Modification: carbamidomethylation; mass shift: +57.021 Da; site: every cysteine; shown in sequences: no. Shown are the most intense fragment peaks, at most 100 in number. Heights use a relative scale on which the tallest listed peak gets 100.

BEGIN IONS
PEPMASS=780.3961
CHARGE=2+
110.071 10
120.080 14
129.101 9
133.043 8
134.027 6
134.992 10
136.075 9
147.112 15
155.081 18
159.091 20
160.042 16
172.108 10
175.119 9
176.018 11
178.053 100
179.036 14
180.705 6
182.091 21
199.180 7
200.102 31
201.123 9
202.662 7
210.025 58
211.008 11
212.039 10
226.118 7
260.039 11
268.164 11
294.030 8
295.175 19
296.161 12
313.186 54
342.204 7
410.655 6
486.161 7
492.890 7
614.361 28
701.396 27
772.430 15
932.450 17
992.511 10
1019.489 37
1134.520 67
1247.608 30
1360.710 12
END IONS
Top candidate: QALIDSCASPASLAR [99%]
Modifications: only the fixed ones
Chemical formula: C64H110N20O23S
Intensity explained: 50%
Cleavages seen: 9 of 14
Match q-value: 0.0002
Precursor neutral mass: 1558.778 Da
Order taken from the database: Q1-A2, P10-A14
Labelled peaks: {"y11": 1134.52, "b3": 313.19, "y10": 1019.49, "b2": 200.10, "y12": 1247.61, "y6": 614.36, "y7": 701.40, "b2-H2O": 182.09, "b3-H2O": 295.18, "y9": 932.45, "y8": 772.43, "b3-NH3": 296.16, "y13": 1360.71, "a2": 172.11, "y1": 175.12, "internal-SL": 201.12, "Imm-C(cam)": 133.04, "internal-LID": 342.20}

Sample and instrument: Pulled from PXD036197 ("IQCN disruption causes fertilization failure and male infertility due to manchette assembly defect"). Sample: Mus musculus. Conditions of this sample: strain: C57BL/6J; material: testis; time: 8 weeks of age; extract: calmodulin immunoprecipitation eluate. The peptides result from digestion with trypsin. For these measurements the instrument was Q Exactive HF. Processing: isotope clusters collapsed and converted to charge 1; other peaks left as measured.